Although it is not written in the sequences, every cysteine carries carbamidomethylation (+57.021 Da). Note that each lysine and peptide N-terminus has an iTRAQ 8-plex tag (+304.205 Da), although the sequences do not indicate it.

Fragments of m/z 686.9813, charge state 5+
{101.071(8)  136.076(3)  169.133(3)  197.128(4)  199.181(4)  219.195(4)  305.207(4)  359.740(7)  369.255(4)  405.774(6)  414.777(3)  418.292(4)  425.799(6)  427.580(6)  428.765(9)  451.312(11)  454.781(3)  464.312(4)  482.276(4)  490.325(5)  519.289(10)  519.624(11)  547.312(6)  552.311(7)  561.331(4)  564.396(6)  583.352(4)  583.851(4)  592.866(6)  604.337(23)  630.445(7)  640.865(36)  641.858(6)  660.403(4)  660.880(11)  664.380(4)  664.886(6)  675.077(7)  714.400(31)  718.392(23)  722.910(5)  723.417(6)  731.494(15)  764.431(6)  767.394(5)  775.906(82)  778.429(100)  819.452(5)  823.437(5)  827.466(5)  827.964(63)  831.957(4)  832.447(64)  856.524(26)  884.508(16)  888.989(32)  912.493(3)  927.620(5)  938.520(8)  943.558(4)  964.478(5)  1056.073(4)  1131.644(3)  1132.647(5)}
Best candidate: KIQ[Deamidated]ADDFQVLLDDINNADVSKR - 98%
Modified residues: deamidation on Q3 | Molecular formula: C129[13C]21H248N39[15N]3O48 | Monoisotopic mass: 3429.8872 Da | Share of listed intensity explained: 69% | Bonds covered: 15 of 21 | Species: Phaeodactylum tricornutum | Observed mass: 3429.870 Da
Assigned peaks:
Q immonium	101.071
b1^2	369.255
b2^2	425.799
y5^2	454.781
b3^2	490.325
y7^2	547.312
b5^2	583.352
b5^2+i	583.851
y8^2	604.337
b6^2	640.865
y9^2	660.880
b7^2	714.400
y10^2	718.392
y11-17^2	767.394
y11^2	775.906
b8^2	778.429
b9-17^2	819.452
y12-18^2	823.437
b9^2	827.964
y12^2	832.447
b10^2	884.508
y13^2	888.989
y14^2	938.520
b13^2	1056.073

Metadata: Sample from Phaeodactylum tricornutum. The sample: material: cells. Digestion of the proteins employed trypsin. Measured on LTQ Orbitrap Velos.